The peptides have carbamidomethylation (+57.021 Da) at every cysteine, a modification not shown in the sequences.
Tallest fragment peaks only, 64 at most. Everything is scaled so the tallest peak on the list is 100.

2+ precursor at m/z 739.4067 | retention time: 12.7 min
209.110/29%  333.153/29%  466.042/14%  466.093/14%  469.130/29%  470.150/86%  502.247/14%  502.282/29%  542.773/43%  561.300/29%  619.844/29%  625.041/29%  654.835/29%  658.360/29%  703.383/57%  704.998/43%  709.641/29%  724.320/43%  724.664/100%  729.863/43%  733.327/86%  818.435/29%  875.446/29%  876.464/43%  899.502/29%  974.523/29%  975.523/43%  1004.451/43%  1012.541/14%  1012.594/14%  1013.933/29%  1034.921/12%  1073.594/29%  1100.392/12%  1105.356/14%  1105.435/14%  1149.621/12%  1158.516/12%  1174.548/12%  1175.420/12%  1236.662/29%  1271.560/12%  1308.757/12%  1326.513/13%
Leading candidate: LQSHILQPGETVR
Certainty: 90%
Alternatives: none close
Modifications: none | Share of listed intensity explained: 13% | Cleavages seen: 7 of 12 | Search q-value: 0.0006 | Observed mass: 1476.799 Da
Ion assignments:
209.110/29% [none]  333.153/29% [none]  466.042/14% [none]  466.093/14% [none]  469.130/29% [none]  470.150/86% [none]  502.247/14% [none]  502.282/29% [none]  542.773/43% [none]  561.300/29% [y5]  619.844/29% [none]  625.041/29% [none]  654.835/29% [none]  658.360/29% [y6]  703.383/57% [none]  704.998/43% [none]  709.641/29% [none]  724.320/43% [none]  724.664/100% [none]  729.863/43% [none]  733.327/86% [none]  818.435/29% [none]  875.446/29% [none]  876.464/43% [none]  899.502/29% [y8]  974.523/29% [b9]  975.523/43% [none]  1004.451/43% [none]  1012.541/14% [none]  1012.594/14% [y9]  1013.933/29% [none]  1034.921/12% [none]  1073.594/29% [none]  1100.392/12% [none]  1105.356/14% [none]  1105.435/14% [none]  1149.621/12% [y10]  1158.516/12% [none]  1174.548/12% [none]  1175.420/12% [none]  1236.662/29% [y11]  1271.560/12% [none]  1308.757/12% [none]  1326.513/13% [none]

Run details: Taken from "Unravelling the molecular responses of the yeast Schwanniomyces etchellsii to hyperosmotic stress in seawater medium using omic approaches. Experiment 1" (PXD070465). The digesting enzyme was trypsin. MS/MS acquired on TripleTOF 6600+.